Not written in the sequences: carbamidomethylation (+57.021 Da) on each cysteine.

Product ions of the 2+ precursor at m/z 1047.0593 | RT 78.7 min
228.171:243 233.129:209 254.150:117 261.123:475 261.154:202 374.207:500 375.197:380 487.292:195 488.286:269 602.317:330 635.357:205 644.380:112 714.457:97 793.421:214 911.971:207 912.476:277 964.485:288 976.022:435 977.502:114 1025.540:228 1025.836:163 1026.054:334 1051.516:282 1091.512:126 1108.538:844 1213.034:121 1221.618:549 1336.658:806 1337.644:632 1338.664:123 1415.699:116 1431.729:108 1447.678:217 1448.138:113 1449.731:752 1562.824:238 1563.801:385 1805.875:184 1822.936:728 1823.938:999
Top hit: [Carbamyl]-VKPYIIDLGSGNGTFLNNK
Conf.: 0.99
PTMs: carbamylation on the N-terminus
Error: +4.2 ppm
Protein: Smad nuclear-interacting protein 1 (SNIP1, Q8TAD8)
Annotated peaks:
ion	m/z
y2 +NK	261.154
y3 +N	375.197
y4 +L	488.286
y5 +F	635.357
y7 +GT	793.421
y9 +GN	964.485
y10 +S	1051.516
y11 +G	1108.538
y12 +L	1221.618
y13 +D	1336.658
y14 +I	1449.731
y15 +I	1562.824
y17 +PY	1822.936
y17^2+	911.971
y18^2+ +K	976.022
b5	644.380
y11-17	1091.512
y12-18^2+	602.317
y14-18	1431.729
y17-17	1805.875
b2-17	254.150
int(PY-28)	233.129
int(PY)	261.123
int(PYI)	374.207
int(PYII)	487.292
y17^2+ 13C	912.476
y17 13C	1823.938

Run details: The specimen is from Homo sapiens. Recorded for this sample: strain: U2OS; treatment: hydroxyurea; time: 2 h; extract: His10-SUMO-2 conjugate purification (denaturing). The digestion used trypsin. Fragmentation used: HCD.